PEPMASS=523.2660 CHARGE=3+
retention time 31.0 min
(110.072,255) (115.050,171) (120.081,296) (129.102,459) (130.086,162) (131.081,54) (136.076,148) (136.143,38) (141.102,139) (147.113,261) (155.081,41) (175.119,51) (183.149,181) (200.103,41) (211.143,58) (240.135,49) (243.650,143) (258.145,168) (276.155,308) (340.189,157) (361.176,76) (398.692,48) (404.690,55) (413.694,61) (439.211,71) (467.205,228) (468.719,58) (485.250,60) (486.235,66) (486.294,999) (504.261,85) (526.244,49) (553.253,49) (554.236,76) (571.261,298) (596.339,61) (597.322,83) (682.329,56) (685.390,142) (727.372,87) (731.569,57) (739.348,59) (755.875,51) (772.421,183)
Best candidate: [Gln->pyro-Glu]-QAFHSK[GG]SAQPIEK 99%
Modifications: cyclisation to pyroglutamate on the N-terminus and a diglycine remnant of ubiquitin on K6
Monoisotopic mass: 1566.7791 Da
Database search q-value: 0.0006
Fragment matches: 486.29 = y4, 129.10 = y1-H2O, 276.16 = y2, 120.08 = imm F, 147.11 = y1, 110.07 = imm H, 467.21 = b4, 772.42 = y7, 183.15 = int PI-CO, 258.15 = y2-H2O, 130.09 = y1-NH3, 340.19 = int PIE, 243.65 = y4++, 685.39 = y6, 597.32 = y5-NH3, 554.24 = b5, 439.21 = a4, 596.34 = y5-H2O, 211.14 = int PI, 468.72 = b8-H2O++, 526.24 = a5, 398.69 = b6++, 200.10 = int AQ, 155.08 = a2

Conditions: This one is from Mus musculus. Digestion protease: trypsin. Mass spectrometer Q Exactive, fragmentation HCD.